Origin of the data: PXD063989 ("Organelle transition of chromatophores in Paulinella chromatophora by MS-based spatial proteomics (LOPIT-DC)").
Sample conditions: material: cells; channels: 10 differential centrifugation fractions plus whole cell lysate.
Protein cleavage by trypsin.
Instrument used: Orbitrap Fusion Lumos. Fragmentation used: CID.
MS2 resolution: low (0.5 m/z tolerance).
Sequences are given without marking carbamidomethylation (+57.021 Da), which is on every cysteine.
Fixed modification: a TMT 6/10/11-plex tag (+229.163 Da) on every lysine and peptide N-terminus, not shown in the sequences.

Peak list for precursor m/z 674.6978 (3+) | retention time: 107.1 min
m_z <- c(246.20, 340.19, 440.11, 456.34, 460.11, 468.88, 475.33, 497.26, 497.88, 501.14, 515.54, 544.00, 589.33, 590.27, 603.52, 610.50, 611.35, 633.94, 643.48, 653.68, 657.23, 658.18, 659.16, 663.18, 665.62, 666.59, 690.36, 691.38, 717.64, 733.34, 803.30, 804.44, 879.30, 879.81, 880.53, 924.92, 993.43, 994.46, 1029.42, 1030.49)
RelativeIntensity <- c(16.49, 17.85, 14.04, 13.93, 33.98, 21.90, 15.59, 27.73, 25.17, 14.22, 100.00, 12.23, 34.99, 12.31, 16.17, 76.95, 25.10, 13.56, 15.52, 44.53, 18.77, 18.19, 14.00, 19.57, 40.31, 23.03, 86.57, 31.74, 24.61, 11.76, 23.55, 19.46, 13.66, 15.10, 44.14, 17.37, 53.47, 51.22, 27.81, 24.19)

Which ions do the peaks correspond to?
y(2) +AR (246.20), y(4) +TI (460.11), y(5) +E (589.33), y(6) +T (690.36), y(7) +I (803.30), y(9) +PE (1029.42), y(9)(2+) (515.54), y(10)(2+) +G (544.00), b(2) +IL (456.34), b(5) +FEM(ox) (879.30), b(6)(2+) +G (468.88), b(7) +G (993.43), b(9)(2+) +PE (610.50), b(11)(2+) +IT (717.64), b(15)(2+) (924.92), b(14)-H2O(2+) (879.81), y(5)+i (590.27), y(6)+i (691.38)

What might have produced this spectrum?
ILFEM(ox)GGPEITETIAR (0.99)

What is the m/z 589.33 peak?
The peak at m/z 589.33 is assigned to y(5), which represents the last 5 residues (ETIAR), charge 1+.

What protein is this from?
Large ribosomal subunit protein uL16c (rpl16, B1X501), residues 102 to 117.